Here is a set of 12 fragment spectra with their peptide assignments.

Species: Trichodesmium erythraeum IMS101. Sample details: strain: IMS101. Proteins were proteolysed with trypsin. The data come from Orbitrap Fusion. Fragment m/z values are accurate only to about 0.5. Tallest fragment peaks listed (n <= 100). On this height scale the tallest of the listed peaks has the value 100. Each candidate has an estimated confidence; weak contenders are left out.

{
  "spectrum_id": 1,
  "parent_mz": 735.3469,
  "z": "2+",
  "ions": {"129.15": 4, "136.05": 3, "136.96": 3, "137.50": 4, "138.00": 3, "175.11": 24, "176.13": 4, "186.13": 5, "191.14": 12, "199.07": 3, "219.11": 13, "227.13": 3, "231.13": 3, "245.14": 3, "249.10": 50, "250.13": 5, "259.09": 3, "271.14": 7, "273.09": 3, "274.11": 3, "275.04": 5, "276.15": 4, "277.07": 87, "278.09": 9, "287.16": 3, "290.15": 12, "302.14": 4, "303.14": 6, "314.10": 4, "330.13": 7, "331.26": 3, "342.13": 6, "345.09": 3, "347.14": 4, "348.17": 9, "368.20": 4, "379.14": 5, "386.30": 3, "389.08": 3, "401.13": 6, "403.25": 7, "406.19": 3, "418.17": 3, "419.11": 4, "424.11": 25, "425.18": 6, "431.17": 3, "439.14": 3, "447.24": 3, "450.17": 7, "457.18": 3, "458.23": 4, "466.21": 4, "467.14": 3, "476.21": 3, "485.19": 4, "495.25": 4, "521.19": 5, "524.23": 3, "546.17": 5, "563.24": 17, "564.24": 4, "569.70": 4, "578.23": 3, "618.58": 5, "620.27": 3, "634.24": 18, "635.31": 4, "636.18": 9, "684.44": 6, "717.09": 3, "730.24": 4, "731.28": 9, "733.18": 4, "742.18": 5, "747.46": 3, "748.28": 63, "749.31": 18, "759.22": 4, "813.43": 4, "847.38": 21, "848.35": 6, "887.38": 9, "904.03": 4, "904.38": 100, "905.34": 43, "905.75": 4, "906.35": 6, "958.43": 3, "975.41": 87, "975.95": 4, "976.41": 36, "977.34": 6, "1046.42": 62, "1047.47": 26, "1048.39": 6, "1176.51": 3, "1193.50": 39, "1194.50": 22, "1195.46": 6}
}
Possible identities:
- FEFAAGVNAC(cam)LDR - 0.99
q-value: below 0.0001
Matched peaks: 175.11 = y1, 249.10 = a2, 259.09 = b2-H2O, 273.09 = y2-NH3, 277.07 = b2, 290.15 = y2, 403.25 = y3, 406.19 = b3-H2O, 424.11 = b3, 425.18 = b3 13C, 495.25 = b4, 546.17 = y4-NH3, 563.24 = y4, 564.24 = y4 13C, 634.24 = y5, 635.31 = y5 13C, 730.24 = y6-H2O, 731.28 = y6-NH3, 748.28 = y6, 749.31 = y6 13C, 847.38 = y7, 848.35 = y7 13C, 887.38 = y8-NH3, 904.38 = y8, 905.34 = y8 13C, 958.43 = y9-NH3, 975.41 = y9, 1046.42 = y10, 1047.47 = y10 13C, 1176.51 = y11-NH3, 1193.50 = y11, 1194.50 = y11 13C

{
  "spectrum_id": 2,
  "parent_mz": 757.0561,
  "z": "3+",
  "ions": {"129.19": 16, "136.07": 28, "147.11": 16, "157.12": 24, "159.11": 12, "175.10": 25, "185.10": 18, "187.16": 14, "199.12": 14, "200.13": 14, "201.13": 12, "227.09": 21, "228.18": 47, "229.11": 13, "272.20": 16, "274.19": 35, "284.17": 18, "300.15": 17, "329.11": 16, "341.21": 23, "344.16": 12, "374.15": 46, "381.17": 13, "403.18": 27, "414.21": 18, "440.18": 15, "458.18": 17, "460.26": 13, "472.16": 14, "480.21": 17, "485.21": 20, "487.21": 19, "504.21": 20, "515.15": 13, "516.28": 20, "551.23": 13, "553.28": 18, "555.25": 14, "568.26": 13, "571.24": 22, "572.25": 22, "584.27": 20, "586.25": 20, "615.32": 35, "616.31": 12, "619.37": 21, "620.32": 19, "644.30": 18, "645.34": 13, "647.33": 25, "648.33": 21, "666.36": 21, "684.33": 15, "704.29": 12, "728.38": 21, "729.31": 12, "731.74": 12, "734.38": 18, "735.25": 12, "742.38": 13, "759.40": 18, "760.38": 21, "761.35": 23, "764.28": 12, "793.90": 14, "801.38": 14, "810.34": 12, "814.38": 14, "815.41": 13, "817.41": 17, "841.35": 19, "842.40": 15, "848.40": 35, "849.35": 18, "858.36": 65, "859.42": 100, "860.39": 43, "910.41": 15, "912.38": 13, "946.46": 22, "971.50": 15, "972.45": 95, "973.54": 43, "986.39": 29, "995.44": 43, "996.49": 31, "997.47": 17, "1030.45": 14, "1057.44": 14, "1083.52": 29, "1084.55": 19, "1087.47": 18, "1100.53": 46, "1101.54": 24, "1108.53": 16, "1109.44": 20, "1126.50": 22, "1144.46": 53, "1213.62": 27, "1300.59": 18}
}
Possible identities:
- KFEEIIGESQIFNNC(cam)SLLK - 0.99
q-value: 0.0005
Matched peaks: 147.11 = y1, 460.26 = y4, 516.28 = b4-H2O, 647.33 = b5, 734.38 = y6, 742.38 = b6-H2O, 760.38 = b6, 817.41 = b7, 848.40 = y7, 849.35 = y7 13C, 946.46 = b8, 995.44 = y8, 996.49 = y8 13C, 1108.53 = y9

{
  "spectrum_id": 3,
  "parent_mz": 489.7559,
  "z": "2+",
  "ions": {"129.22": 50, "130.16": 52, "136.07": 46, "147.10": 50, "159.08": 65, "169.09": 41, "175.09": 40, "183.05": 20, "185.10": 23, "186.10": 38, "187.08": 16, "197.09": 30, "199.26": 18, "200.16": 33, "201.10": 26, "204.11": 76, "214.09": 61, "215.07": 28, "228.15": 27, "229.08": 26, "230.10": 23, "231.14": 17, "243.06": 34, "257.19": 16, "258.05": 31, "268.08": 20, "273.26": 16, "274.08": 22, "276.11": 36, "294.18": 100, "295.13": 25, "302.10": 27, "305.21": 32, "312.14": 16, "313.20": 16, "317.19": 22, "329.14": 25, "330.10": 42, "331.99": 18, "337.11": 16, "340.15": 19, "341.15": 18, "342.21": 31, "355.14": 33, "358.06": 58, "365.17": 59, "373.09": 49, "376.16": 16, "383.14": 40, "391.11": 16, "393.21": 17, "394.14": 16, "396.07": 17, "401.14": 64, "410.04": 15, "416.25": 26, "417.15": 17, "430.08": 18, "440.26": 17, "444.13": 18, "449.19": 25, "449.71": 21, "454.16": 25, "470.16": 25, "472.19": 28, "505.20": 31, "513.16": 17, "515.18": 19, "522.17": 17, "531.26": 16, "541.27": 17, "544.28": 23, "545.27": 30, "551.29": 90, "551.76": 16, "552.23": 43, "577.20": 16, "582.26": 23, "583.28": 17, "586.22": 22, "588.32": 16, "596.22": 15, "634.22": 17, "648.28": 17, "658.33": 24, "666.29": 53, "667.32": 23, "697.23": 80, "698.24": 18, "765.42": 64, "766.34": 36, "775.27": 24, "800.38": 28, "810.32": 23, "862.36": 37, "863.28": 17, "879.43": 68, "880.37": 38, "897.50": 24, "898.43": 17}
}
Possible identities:
- VNVDWAFK - 0.99
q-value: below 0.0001
Matched peaks: 147.10 = y1, 159.08 = imm(W), 186.10 = a2, 197.09 = b2-NH3, 214.09 = b2, 276.11 = y2-H2O or y4²⁺, 294.18 = y2, 313.20 = b3, 365.17 = y3, 440.26 = y7²⁺, 551.29 = y4, 596.22 = b5-H2O, 648.28 = y5-H2O, 666.29 = y5, 765.42 = y6, 766.34 = y6 13C, 879.43 = y7, 880.37 = y7 13C

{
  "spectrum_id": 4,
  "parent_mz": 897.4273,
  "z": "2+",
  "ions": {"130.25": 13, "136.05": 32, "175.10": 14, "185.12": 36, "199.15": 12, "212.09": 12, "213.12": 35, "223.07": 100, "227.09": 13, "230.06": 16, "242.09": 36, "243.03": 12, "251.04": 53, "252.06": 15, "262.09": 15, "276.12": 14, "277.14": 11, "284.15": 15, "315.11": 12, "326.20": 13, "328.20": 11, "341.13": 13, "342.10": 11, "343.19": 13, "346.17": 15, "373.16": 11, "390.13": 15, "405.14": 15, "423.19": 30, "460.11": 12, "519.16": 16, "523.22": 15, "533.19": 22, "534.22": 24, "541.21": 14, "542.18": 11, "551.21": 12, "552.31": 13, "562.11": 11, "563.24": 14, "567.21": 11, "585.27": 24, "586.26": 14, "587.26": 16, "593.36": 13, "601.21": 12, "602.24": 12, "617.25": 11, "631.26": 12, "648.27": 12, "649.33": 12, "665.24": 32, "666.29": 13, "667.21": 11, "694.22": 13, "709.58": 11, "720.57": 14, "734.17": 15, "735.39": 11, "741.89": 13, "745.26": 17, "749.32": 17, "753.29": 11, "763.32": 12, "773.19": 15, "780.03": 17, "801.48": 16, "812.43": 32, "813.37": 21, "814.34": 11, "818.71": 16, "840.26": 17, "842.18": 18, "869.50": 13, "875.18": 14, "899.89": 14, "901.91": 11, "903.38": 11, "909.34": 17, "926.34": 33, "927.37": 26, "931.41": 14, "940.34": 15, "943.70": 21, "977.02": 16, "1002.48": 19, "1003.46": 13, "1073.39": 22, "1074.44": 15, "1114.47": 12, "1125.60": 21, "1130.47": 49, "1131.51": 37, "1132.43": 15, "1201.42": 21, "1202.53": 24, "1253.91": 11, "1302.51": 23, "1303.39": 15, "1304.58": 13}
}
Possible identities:
- SYLQTAGFNFNQFEK - 0.99
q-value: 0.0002
Matched peaks: 136.05 = imm(Y), 223.07 = a2, 251.04 = b2, 276.12 = y2, 346.17 = b3-H2O, 405.14 = y3-H2O, 423.19 = y3, 533.19 = y4-H2O, 534.22 = y4-NH3, 551.21 = y4, 593.36 = b5, 601.21 = y10²⁺, 648.27 = y5-NH3, 665.24 = y5, 666.29 = y5 13C, 812.43 = y6, 813.37 = y6 13C, 909.34 = y7-NH3, 926.34 = y7, 1073.39 = y8, 1074.44 = y8 13C, 1130.47 = y9, 1131.51 = y9 13C, 1201.42 = y10, 1302.51 = y11, 1303.39 = y11 13C

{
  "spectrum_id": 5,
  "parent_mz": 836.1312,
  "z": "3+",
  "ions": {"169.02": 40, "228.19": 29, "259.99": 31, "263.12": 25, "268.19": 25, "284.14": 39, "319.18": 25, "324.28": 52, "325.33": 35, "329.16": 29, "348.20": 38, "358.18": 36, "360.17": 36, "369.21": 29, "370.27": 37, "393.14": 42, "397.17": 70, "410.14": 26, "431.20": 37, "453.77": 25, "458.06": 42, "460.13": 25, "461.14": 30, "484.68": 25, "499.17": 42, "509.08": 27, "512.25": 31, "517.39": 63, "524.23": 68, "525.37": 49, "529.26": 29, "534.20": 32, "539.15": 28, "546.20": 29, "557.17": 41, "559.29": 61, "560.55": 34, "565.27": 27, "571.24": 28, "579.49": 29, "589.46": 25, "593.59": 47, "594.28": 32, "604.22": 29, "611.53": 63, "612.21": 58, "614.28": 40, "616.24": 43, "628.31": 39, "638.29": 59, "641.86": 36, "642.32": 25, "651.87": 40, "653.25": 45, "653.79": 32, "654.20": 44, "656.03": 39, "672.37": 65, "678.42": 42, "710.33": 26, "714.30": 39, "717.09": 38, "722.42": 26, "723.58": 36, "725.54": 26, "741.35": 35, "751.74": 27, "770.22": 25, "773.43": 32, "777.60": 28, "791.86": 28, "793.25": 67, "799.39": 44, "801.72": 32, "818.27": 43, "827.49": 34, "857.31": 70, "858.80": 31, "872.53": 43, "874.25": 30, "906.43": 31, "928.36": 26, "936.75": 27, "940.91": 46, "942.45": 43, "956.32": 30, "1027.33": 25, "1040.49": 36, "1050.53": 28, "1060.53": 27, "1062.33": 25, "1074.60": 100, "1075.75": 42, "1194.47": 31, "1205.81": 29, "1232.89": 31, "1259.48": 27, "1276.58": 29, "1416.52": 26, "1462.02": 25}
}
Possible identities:
- SPVLQFISTLTTGSPALAYVLAEK - 0.90
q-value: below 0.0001
Matched peaks: 284.14 = b3, 329.16 = y3-H2O, 369.21 = a4, 397.17 = b4, 453.77 = y8²⁺, 460.13 = y4, 559.29 = y5, 672.37 = b6, 717.09 = b14²⁺, 722.42 = y6, 791.86 = b16-H2O²⁺, 793.25 = y7, 818.27 = y16²⁺, 857.31 = b17²⁺, 872.53 = b8, 906.43 = y8, 1074.60 = y10, 1075.75 = y10 13C

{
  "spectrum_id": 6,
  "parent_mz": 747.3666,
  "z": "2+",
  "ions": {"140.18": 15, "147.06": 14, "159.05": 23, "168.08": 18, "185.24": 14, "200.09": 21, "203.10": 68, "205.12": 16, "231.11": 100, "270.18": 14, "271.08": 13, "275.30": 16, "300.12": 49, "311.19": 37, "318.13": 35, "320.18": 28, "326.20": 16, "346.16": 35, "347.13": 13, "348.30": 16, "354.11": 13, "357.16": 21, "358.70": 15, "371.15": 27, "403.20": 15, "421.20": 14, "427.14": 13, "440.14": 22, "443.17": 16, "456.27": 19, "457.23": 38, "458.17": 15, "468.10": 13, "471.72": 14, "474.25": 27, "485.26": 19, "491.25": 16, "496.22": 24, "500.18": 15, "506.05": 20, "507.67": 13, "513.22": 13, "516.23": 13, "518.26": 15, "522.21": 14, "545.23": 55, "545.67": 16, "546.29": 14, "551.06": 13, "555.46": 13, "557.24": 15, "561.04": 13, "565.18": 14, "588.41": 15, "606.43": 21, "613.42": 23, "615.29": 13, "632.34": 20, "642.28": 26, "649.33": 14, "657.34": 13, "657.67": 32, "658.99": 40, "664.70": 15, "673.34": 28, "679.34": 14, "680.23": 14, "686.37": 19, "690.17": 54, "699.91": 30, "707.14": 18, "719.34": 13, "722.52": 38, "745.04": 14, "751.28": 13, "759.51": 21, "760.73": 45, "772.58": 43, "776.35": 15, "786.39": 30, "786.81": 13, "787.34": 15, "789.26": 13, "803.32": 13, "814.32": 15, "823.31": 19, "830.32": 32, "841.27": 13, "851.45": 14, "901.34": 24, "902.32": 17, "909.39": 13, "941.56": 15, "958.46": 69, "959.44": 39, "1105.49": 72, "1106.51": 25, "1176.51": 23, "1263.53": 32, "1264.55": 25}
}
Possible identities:
- TESAFGDLQAQAQK - 0.99
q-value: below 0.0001
Matched peaks: 147.06 = y1, 203.10 = a2, 231.11 = b2, 300.12 = b3-H2O, 318.13 = b3, 346.16 = y3, 371.15 = b4-H2O, 457.23 = y4-NH3, 458.17 = y4-NH3 13C, 474.25 = y4, 518.26 = b5-H2O, 545.23 = y5, 565.18 = a6, 632.34 = y12²⁺, 673.34 = y6, 786.39 = y7, 803.32 = b8-H2O, 901.34 = y8, 902.32 = y8 13C, 958.46 = y9, 959.44 = y9 13C, 1105.49 = y10, 1106.51 = y10 13C, 1176.51 = y11, 1263.53 = y12, 1264.55 = y12 13C

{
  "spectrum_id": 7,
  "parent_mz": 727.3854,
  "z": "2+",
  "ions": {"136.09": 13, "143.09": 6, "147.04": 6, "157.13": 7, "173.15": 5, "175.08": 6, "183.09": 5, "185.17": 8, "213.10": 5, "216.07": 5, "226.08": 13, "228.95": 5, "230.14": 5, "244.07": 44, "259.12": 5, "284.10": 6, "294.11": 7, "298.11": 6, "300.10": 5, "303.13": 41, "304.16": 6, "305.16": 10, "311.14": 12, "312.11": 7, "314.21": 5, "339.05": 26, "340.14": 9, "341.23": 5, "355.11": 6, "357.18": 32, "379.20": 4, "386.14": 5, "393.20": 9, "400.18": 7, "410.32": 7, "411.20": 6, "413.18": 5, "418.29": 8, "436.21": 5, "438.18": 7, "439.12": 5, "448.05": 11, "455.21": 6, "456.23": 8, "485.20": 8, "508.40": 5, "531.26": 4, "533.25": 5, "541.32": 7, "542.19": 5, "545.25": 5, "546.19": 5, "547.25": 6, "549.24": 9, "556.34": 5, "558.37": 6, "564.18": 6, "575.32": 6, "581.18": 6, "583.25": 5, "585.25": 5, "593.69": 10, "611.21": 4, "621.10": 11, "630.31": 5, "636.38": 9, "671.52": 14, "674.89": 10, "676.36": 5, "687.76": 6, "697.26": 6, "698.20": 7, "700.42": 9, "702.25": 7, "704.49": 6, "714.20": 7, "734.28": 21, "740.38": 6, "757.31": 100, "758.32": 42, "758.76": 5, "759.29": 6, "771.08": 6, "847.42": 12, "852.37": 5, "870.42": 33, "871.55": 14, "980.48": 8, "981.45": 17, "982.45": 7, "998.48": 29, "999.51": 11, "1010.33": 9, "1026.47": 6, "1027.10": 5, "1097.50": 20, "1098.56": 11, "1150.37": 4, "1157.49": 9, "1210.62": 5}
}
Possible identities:
- ENLVQLPLEDQR - 0.99
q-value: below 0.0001
Matched peaks: 157.13 = y1-H2O, 175.08 = y1, 216.07 = a2, 226.08 = b2-H2O, 244.07 = b2, 303.13 = y2, 339.05 = b3-H2O, 357.18 = b3, 379.20 = y6²⁺, 400.18 = y3-H2O, 418.29 = y3, 438.18 = b4-H2O, 456.23 = b4, 547.25 = y4, 549.24 = y9²⁺, 556.34 = a5, 697.26 = b6, 740.38 = y6-NH3, 757.31 = y6, 758.32 = y6 13C, 852.37 = y7-H2O, 870.42 = y7, 871.55 = y7 13C, 980.48 = y8-H2O, 981.45 = y8-NH3, 982.45 = y8-NH3 13C, 998.48 = y8, 999.51 = y8 13C, 1097.50 = y9, 1098.56 = y9 13C, 1210.62 = y10

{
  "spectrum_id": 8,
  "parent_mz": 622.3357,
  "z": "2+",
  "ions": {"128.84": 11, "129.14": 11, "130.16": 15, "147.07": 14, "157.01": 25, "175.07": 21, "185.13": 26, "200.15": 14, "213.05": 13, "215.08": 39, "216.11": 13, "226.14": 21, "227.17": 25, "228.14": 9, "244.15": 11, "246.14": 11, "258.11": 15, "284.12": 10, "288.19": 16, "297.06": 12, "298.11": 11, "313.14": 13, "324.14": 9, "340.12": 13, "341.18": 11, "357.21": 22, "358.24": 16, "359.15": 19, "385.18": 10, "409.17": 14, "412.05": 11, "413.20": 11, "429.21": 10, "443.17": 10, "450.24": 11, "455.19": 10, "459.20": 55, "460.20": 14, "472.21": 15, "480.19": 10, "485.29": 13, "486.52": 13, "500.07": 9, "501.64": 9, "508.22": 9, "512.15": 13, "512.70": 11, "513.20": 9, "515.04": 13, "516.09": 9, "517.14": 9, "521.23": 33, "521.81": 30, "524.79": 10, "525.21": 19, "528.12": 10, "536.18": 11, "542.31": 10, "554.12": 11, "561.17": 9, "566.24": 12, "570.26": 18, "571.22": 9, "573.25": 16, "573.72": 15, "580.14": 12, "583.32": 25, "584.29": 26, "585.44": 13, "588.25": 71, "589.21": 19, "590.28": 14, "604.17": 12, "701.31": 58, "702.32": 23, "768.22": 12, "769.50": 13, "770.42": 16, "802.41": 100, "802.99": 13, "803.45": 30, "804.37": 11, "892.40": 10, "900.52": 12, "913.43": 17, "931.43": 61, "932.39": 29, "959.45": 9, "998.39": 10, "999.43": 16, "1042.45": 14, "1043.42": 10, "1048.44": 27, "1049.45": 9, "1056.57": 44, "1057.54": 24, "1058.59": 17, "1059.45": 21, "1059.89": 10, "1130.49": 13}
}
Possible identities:
- LAQETLEGNLR - 0.99
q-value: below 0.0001
Matched peaks: 157.01 = y1-H2O or a2, 175.07 = y1, 185.13 = b2, 288.19 = y2, 313.14 = b3, 385.18 = y3-NH3, 459.20 = y4, 460.20 = y4 13C, 521.23 = y9-H2O²⁺, 525.21 = b5-H2O, 570.26 = y5-H2O, 588.25 = y5, 589.21 = y5 13C, 701.31 = y6, 702.32 = y6 13C, 802.41 = y7, 913.43 = y8-H2O, 931.43 = y8, 932.39 = y8 13C, 1042.45 = y9-NH3, 1043.42 = y9-NH3 13C, 1059.45 = y9, 1130.49 = y10

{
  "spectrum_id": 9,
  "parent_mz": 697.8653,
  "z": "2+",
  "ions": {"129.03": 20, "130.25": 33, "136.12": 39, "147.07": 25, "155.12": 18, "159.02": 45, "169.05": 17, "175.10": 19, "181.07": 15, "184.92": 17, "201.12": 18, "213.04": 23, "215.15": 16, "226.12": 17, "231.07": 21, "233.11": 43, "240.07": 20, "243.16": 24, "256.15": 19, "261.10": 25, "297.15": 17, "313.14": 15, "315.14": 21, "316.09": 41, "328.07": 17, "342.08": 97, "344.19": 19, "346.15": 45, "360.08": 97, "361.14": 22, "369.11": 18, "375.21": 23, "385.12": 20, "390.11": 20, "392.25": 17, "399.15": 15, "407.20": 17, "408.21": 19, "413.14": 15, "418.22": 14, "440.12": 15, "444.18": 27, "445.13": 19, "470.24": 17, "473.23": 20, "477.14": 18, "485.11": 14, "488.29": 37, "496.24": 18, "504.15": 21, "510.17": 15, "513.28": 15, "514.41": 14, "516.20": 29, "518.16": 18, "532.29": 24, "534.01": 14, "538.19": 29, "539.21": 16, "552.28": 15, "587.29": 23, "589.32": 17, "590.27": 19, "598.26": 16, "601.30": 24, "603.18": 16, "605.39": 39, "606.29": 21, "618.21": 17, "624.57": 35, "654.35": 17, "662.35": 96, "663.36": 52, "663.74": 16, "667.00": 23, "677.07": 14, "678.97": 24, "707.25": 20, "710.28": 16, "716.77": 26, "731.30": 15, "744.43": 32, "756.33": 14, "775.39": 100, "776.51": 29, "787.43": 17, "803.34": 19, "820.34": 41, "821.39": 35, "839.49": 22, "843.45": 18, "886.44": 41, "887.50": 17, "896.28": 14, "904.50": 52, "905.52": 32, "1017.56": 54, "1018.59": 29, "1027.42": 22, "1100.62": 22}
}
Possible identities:
- ETM(ox)LELGPTFIK - 0.99
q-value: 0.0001
Matched peaks: 129.03 = y1-H2O, 147.07 = y1, 213.04 = b2-H2O, 231.07 = b2, 243.16 = y2-NH3, 360.08 = b3-H2O, 361.14 = b3-H2O 13C, 407.20 = y3, 473.23 = b4-H2O, 587.29 = y5-H2O, 605.39 = y5, 662.35 = y6, 663.36 = y6 13C, 775.39 = y7, 776.51 = y7 13C, 904.50 = y8, 905.52 = y8 13C, 1017.56 = y9, 1018.59 = y9 13C

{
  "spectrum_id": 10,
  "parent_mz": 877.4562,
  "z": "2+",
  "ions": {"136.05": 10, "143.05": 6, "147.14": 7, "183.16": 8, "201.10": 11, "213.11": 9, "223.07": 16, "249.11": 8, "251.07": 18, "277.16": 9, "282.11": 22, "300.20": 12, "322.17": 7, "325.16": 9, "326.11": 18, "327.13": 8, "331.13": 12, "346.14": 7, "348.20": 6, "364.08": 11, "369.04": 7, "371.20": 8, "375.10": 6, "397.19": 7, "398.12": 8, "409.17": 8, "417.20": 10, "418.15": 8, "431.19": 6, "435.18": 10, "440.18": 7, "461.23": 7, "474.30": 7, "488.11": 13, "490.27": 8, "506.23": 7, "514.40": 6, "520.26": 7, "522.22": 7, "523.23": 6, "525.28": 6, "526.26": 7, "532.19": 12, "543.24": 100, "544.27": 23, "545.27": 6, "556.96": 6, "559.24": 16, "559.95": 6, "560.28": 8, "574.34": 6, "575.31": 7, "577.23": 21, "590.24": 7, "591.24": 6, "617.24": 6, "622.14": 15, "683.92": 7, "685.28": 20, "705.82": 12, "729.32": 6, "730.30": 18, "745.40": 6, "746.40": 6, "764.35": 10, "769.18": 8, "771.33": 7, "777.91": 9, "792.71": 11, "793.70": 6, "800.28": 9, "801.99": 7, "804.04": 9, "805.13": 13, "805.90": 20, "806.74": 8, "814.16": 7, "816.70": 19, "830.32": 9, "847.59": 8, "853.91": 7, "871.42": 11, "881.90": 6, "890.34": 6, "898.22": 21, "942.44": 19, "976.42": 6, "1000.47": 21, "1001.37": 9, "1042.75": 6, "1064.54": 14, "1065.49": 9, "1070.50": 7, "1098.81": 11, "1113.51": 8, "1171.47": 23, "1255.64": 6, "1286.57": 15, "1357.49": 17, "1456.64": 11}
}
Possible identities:
- SYLAAAISM(ox)TSVPDLAK - 0.99
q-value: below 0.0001
Matched peaks: 136.05 = imm(Y), 147.14 = y1, 201.10 = y2-NH3, 223.07 = a2, 251.07 = b2, 331.13 = y3, 346.14 = b3-H2O, 364.08 = b3, 417.20 = b4-H2O, 435.18 = b4, 488.11 = b5-H2O, 506.23 = b5, 525.28 = y5-H2O, 526.26 = y5-NH3, 543.24 = y5, 544.27 = y5 13C, 559.24 = b6-H2O, 577.23 = b6, 729.32 = y7, 830.32 = y8, 1064.54 = y10, 1065.49 = y10 13C

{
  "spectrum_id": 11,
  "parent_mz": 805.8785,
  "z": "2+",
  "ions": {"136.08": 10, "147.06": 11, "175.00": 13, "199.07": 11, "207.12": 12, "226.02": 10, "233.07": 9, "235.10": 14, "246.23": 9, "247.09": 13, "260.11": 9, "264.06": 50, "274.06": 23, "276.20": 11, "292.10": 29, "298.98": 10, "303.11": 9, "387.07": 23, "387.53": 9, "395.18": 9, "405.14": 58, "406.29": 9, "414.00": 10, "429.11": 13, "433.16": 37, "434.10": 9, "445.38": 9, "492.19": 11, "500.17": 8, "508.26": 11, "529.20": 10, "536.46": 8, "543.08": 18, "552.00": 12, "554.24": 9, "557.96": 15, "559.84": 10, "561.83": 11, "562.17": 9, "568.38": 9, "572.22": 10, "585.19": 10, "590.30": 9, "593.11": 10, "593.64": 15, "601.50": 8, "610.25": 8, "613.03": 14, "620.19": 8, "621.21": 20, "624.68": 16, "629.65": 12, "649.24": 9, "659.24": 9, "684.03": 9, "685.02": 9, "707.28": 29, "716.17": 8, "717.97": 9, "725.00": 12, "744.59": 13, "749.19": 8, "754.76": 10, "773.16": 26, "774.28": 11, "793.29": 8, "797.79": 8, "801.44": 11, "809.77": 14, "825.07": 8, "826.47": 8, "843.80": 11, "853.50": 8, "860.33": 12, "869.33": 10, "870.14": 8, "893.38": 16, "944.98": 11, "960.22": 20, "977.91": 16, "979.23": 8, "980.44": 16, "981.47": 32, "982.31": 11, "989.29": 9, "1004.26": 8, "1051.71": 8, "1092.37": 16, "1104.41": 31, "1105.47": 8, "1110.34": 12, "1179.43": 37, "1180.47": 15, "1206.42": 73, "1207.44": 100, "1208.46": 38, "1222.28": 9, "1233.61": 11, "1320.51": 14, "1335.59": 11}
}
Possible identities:
- QYIPEC(cam)ISQTTDR - 0.99
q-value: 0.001
Matched peaks: 136.08 = imm(Y), 175.00 = y1, 264.06 = a2, 274.06 = b2-H2O, 292.10 = b2, 387.07 = b3-H2O, 405.14 = b3, 406.29 = b3 13C, 492.19 = y4, 620.19 = y5, 707.28 = y6, 980.44 = y8, 1206.42 = y10

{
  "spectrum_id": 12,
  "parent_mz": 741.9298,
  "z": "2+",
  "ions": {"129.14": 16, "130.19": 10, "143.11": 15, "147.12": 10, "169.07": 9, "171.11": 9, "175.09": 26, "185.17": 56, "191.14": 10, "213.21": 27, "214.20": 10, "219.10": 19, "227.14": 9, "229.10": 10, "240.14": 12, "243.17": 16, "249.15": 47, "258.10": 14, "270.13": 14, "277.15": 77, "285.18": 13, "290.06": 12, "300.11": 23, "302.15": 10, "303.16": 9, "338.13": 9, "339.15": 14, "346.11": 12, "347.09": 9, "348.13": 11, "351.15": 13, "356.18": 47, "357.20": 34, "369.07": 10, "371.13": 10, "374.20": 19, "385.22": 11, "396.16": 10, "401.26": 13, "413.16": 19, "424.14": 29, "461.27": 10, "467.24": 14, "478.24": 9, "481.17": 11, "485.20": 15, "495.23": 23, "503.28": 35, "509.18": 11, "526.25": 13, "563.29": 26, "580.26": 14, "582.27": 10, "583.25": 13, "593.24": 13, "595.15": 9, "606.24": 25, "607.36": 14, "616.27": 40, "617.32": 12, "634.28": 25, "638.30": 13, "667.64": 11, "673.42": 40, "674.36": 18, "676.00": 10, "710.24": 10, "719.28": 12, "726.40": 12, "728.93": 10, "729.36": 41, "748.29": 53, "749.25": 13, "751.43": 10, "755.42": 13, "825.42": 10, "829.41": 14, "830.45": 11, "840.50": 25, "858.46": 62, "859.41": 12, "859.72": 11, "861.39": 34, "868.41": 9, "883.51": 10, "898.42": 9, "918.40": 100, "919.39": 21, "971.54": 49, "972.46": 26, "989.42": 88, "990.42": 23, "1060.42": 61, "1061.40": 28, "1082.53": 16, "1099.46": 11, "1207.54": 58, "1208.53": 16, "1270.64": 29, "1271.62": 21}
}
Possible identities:
- VLGNQIELLEQVK - 0.99
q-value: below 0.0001
Matched peaks: 147.12 = y1, 185.17 = a2, 213.21 = b2, 229.10 = y2-NH3, 270.13 = b3, 356.18 = y3-H2O or a4, 374.20 = y3, 485.20 = y4-H2O, 495.23 = b5-NH3, 503.28 = y4, 616.27 = y5, 617.32 = y5 13C, 729.36 = y6, 840.50 = y7-H2O, 858.46 = y7, 859.41 = y7 13C, 971.54 = y8, 972.46 = y8 13C, 1099.46 = y9, 1270.64 = y11, 1271.62 = y11 13C